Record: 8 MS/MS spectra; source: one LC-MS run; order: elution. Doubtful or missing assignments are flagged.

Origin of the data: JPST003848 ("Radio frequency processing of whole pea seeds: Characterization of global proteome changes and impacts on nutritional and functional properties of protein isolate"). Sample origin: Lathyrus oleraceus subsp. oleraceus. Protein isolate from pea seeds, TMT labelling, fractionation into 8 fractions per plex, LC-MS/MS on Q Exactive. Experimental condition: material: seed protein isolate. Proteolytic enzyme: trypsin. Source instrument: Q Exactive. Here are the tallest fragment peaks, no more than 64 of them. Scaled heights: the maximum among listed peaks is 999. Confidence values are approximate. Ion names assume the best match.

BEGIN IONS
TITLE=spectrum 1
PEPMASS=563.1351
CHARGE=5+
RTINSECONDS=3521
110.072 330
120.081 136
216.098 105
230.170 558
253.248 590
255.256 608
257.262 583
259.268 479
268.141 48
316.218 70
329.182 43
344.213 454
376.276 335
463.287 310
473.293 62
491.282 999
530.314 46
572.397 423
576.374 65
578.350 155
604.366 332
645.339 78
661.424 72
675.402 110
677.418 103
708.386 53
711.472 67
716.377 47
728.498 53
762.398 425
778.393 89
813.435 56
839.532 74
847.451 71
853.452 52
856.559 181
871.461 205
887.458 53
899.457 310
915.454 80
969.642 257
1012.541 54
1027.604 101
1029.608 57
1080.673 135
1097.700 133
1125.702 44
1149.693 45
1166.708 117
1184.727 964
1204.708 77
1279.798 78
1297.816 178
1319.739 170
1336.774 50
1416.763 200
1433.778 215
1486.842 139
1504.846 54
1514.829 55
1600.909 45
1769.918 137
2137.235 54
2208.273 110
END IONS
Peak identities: nothing assigned
Match: no peptide assigned

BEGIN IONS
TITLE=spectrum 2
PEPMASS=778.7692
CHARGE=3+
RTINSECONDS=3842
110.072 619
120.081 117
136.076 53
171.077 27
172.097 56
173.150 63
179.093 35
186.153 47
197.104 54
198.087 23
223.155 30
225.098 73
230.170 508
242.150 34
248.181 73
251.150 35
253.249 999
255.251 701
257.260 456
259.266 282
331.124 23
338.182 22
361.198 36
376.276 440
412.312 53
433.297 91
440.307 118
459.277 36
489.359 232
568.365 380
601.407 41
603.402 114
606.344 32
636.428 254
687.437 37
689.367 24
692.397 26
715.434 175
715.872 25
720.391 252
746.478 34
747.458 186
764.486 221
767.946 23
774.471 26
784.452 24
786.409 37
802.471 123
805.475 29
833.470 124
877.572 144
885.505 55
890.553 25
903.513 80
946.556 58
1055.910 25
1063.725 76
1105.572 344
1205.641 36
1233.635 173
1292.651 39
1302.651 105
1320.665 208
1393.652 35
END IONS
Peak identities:
110.072	immonium H
120.081	immonium F
197.104	int SH-CO
223.155	int HL-CO
225.098	int SH
230.170	whole tag
242.150	int LQ
251.150	int HL
331.124	int SDQ
338.182	int SHL
376.276	y1
412.312	a2
440.307	b2
489.359	y2
568.365	b3
636.428	y3
687.437	a4
715.434	b4
746.478	y4-H2O
747.458	y4-NH3
764.486	y4
774.471	a5
784.452	b5-H2O
802.471	b5
877.572	y5
885.505	b6-H2O
903.513	b6
1105.572	b8
1205.641	a9
1233.635	b9
1302.651	b10-H2O
1320.665	b10
Match: [TMT6plex]-PLQFSTSDQSHLQFLK[TMT6plex]
Conf.: near certain
Modified residues: a TMT 6/10/11-plex tag on the N-terminus and a TMT 6/10/11-plex tag on K16
Intensity explained: 56%
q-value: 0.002
From protein: E1 ubiquitin-activating enzyme (KIW84_021777, A0A9D4YDA1)

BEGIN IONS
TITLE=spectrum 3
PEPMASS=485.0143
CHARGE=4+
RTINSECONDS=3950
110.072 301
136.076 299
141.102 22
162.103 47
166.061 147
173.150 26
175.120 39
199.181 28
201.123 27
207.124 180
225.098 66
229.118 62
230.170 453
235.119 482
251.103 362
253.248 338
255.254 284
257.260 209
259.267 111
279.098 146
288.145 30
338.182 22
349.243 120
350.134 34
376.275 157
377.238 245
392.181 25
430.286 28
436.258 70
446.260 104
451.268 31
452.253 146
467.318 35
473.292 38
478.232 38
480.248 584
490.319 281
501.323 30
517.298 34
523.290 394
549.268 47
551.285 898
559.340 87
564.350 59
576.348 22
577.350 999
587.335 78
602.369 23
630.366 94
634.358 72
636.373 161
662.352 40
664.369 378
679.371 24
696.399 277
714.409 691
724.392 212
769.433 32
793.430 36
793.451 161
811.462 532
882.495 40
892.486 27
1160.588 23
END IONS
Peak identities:
110.072	immonium H
136.076	immonium Y
201.123	int ID-CO
207.124	int PH-CO
225.098	int HS
229.118	int ID
230.170	whole tag
235.119	int PH
251.103	int DY-CO
279.098	int DY
349.243	a1
350.134	int DYA
376.275	y1
377.238	b1
392.181	int IDY
452.253	a2
473.292	y2-NH3
480.248	b2
490.319	y2
523.290	y7++
551.285	b3
559.340	y3-H2O
577.350	y3
636.373	a4
664.369	b4
696.399	y4-H2O
714.409	y4
793.451	y5-H2O
811.462	y5
882.495	y6
892.486	b6
1160.588	y8
Match: [+229.1629]-FCALIDYAPHSNK[+229.1629]
Conf.: very likely

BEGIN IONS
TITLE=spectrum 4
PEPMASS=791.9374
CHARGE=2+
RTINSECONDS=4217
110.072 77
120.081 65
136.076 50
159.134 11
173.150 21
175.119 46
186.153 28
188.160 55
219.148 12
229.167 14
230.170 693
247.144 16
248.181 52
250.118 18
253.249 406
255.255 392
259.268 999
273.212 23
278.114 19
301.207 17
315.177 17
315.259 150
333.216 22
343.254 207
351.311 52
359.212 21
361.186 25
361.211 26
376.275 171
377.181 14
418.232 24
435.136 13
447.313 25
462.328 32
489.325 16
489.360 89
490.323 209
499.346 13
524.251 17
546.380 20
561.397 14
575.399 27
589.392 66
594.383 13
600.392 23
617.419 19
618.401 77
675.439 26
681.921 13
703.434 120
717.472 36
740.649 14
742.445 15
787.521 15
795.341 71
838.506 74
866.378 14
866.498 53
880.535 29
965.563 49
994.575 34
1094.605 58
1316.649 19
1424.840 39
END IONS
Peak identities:
230.170	whole tag
333.216	a1
361.211	b1
376.275	y1
418.232	b2
447.313	y2
546.380	y3
600.392	y4-NH3
617.419	y4
787.521	y6
795.341	b5
866.378	b6
Match: [+229.1629]-MGIC[+45.9877]DAVAVAK[+229.1629] picked at isotope +1
Conf.: very likely

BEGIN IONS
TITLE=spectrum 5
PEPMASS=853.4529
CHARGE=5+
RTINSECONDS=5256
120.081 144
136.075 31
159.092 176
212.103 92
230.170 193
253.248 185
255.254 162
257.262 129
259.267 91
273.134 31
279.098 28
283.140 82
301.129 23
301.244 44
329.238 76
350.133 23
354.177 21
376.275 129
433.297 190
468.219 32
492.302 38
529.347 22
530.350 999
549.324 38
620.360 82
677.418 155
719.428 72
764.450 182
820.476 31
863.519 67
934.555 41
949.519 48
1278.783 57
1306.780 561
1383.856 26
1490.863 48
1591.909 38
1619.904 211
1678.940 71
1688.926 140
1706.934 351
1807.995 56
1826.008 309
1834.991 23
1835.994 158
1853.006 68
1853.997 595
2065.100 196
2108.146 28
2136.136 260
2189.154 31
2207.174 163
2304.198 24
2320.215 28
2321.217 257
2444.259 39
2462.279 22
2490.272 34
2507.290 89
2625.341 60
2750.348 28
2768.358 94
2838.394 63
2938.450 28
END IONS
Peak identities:
212.103	int PGG
230.170	whole tag
283.140	int PGGA
376.275	y1
433.297	y2
764.450	b11++
1835.994	b14-H2O
1853.997	b14
2065.100	b17
2136.136	b18
2462.279	b22-NH3
2490.272	y23-NH3
2507.290	y23
Match: [TMT6plex]-RLAMPN[Deamidated]TRIMITQPPGGASGQAIDVDIQATEVMHGK[TMT6plex]
Conf.: long shot

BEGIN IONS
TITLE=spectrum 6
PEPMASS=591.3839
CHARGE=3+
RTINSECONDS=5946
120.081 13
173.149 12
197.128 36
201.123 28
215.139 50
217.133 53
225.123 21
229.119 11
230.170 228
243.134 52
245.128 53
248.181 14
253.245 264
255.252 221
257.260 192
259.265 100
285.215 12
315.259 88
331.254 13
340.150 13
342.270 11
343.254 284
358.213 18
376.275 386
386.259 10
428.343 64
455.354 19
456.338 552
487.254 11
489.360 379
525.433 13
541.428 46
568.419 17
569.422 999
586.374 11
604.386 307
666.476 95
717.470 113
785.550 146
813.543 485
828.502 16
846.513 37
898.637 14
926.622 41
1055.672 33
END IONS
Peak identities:
120.081	immonium F
201.123	int LD-CO
215.139	int LE-CO
217.133	int PF-CO
225.123	int LE-H2O
229.119	int LD
230.170	whole tag
243.134	int LE
245.128	int PF
315.259	a1
343.254	b1
358.213	int LPF
376.275	y1
428.343	a2
456.338	b2
487.254	int PFLE
489.360	y2
541.428	a3
569.422	b3
586.374	y3-H2O
604.386	y3
666.476	b4
717.470	y4
785.550	a5
813.543	b5
828.502	y5-H2O
846.513	y5
898.637	a6
926.622	b6
1055.672	b7
Match: [TMT6plex]-LILPFLELDIK[TMT6plex]
Conf.: likely

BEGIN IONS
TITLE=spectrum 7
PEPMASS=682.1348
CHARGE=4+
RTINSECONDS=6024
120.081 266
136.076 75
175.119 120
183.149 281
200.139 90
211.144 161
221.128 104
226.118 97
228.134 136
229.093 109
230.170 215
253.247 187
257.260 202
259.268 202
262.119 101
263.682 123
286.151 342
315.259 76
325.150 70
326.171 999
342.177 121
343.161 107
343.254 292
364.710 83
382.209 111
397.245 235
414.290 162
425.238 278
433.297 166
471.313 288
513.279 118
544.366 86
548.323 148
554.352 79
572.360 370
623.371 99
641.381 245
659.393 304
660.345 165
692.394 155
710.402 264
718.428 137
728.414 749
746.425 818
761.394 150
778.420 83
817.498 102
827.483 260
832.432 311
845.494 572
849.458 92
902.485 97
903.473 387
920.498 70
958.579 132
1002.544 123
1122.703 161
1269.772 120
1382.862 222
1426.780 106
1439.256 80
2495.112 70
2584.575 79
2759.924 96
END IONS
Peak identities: nothing assigned
Match: unknown

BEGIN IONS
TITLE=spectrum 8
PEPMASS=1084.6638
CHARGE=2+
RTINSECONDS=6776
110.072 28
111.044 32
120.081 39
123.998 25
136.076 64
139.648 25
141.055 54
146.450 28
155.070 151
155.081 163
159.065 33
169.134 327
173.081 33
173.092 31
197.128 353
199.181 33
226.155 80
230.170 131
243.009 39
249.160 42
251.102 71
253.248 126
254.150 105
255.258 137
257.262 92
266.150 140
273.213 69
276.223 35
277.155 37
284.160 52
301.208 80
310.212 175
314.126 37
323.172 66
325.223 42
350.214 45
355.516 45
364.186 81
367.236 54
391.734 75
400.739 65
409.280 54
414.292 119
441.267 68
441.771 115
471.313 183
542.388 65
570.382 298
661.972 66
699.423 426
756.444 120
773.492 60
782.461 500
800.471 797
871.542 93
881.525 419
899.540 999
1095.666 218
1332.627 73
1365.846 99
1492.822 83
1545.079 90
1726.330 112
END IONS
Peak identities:
136.076	immonium Y
155.081	int GP
169.134	int VP-CO
197.128	int VP
230.170	whole tag
249.160	int YL-CO
251.102	int SY
254.150	int VGP
266.150	int PVS-H2O
273.213	a1
277.155	int YL
284.160	int PVS
301.208	b1
310.212	int PVL
364.186	int SYL
367.236	int LVGP
409.280	int VPVL
414.292	b2
471.313	b3
542.388	a4
570.382	b4
699.423	b5
782.461	b6-H2O
800.471	b6
871.542	a7
881.525	b7-H2O
899.540	b7
1095.666	b9
Match: [TMT6plex]-ALGVETVPVLVGPVSYLLL
Conf.: very likely
Modified residues: a TMT 6/10/11-plex tag on the N-terminus
Intensity explained: 73%
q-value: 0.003
Cleavage: one end was not made by the enzyme